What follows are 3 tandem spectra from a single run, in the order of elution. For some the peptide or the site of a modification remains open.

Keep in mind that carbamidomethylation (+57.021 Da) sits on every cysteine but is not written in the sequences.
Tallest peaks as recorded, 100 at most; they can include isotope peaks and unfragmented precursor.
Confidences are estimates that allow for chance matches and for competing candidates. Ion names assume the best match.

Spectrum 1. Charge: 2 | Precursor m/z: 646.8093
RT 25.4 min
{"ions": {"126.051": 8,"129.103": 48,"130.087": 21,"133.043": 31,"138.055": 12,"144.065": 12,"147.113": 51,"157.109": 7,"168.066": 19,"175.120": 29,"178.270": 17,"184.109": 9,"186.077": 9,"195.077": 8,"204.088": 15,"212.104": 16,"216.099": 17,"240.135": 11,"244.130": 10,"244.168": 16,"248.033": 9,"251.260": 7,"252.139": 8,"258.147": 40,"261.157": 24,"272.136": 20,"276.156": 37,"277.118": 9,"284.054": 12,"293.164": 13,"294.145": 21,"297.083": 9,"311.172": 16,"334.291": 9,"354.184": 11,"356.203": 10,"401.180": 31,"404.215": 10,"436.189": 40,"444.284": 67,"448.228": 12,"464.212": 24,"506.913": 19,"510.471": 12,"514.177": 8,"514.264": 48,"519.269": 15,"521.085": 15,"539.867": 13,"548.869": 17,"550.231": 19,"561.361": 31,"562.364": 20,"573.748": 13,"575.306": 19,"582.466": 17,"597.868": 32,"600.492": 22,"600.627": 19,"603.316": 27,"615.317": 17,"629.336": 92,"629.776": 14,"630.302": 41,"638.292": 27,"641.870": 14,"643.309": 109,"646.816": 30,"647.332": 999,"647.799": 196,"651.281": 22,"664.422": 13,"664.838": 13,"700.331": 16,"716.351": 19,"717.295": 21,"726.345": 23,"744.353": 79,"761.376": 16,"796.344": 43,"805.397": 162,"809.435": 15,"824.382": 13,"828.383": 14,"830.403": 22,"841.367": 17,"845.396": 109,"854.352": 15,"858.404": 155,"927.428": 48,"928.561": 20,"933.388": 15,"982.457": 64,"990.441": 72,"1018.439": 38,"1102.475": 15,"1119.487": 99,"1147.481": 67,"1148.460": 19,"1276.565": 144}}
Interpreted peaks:
m/z 129.103: y1-H2O
m/z 130.087: y1-NH3
m/z 147.113: y1
m/z 184.109: a2
m/z 195.077: b2-NH3
m/z 212.104: b2
m/z 244.130: y2-NH3
m/z 261.157: y2
m/z 293.164: b3-H2O
m/z 294.145: b3-NH3
m/z 311.172: b3
m/z 448.228: b4
m/z 573.748: b10^2+
m/z 638.292: precursor-NH3^2+
m/z 796.344: b7
m/z 845.396: y7
m/z 933.388: b8
m/z 982.457: y8
Rank 1: NPVHPNDHVNK with a sodium ion in place of a proton (+21.982 Da); the site is not settled (confidence 90%)

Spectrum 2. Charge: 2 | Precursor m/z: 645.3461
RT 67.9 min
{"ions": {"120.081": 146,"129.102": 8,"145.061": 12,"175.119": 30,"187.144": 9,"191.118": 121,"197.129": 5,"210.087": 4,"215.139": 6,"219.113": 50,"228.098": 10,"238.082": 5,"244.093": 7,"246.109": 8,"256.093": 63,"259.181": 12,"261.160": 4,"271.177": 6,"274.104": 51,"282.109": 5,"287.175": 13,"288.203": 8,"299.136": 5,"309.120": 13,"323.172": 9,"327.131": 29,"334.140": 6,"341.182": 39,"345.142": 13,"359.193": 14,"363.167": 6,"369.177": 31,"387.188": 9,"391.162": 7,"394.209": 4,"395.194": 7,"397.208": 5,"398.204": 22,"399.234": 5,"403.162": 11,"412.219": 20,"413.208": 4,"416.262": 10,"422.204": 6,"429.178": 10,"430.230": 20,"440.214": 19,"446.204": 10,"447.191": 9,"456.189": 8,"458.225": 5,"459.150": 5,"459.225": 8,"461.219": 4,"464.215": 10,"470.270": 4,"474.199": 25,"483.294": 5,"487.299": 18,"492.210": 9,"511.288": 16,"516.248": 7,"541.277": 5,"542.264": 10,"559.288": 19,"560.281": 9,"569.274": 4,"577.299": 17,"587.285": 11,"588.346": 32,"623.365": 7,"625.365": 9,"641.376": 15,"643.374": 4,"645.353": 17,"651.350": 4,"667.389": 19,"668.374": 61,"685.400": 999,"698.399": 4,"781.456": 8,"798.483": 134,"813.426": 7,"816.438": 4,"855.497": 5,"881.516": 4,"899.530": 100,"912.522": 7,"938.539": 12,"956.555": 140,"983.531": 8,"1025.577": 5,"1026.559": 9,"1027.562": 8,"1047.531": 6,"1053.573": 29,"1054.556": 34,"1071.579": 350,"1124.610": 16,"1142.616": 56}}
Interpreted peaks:
m/z 120.081: immonium F
m/z 175.119: y1
m/z 191.118: a2
m/z 219.113: b2
m/z 244.093: int AN(+0.98)G
m/z 271.177: y2-NH3
m/z 288.203: y2
m/z 334.140: b3
m/z 363.167: a4
m/z 391.162: b4
m/z 399.234: y3-NH3
m/z 416.262: y3
m/z 470.270: y4-NH3
m/z 487.299: y4
m/z 588.346: y5
m/z 881.516: y8-H2O
m/z 899.530: y8
m/z 938.539: y9-H2O
m/z 956.555: y9
m/z 1053.573: y10-H2O
m/z 1054.556: y10-NH3
m/z 1071.579: y10
m/z 1124.610: y11-H2O
m/z 1142.616: y11
Rank 1: FAN(+0.98)GPTLTAQLR (confidence 60%); alternatively FAN(+0.98)GTPLTAQLR (confidence 40%)
These differ by one swap of neighbours.

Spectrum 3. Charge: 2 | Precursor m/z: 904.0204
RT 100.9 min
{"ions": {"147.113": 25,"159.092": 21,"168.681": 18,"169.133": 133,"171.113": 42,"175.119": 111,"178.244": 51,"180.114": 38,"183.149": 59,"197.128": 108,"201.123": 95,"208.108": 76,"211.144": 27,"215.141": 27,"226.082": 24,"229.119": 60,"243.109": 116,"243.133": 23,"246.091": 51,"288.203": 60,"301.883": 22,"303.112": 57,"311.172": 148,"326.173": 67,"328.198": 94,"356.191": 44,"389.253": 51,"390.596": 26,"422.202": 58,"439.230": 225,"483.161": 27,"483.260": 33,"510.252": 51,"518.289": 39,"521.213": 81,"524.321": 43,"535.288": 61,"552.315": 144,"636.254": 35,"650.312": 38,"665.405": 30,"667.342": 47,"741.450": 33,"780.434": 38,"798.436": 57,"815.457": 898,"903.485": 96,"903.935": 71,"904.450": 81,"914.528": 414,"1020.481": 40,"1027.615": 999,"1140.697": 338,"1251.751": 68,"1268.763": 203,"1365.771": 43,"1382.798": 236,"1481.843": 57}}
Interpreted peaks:
m/z 169.133: int PV-CO
m/z 175.119: y1
m/z 183.149: int IP-CO
m/z 197.128: int PV
m/z 201.123: a2
m/z 211.144: int IP
m/z 215.141: int VE(+14.02)-CO
m/z 229.119: b2
m/z 243.109: int NQ
m/z 243.133: int VE(+14.02)
m/z 311.172: int PVN
m/z 326.173: b3
m/z 356.191: int NQI
m/z 439.230: int PVNQ
m/z 518.289: y4
m/z 552.315: int PVNQI
m/z 650.312: b6-NH3
m/z 667.342: b6
m/z 741.450: y13^2+
m/z 780.434: b7
m/z 798.436: y7-NH3
m/z 815.457: y7
m/z 914.528: y8
m/z 1027.615: y9
m/z 1140.697: y10
m/z 1251.751: y11-NH3
m/z 1268.763: y11
m/z 1365.771: y12-NH3
m/z 1382.798: y12
m/z 1481.843: y13
Rank 1: DIPVNQIIVPTVE(+14.02)TVR (confidence 40%); alternatively DIPVNQIIVPTVETVR(+14.02) (confidence 35%); alternatively none of these (confidence 25%)
These differ only in where the modification sits.

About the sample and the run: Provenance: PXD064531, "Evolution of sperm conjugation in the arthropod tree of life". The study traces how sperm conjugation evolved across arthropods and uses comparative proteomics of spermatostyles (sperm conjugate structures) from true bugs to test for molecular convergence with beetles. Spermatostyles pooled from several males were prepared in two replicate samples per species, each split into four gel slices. Conditions of this sample: organism: Lepyronia quadrangularis; material: spermatostyles (pooled from several males); extract: SDS-PAGE gel slice, in-gel tryptic digest; fraction: gel slice 2. Digest: trypsin. The spectra were recorded on Orbitrap Fusion Lumos.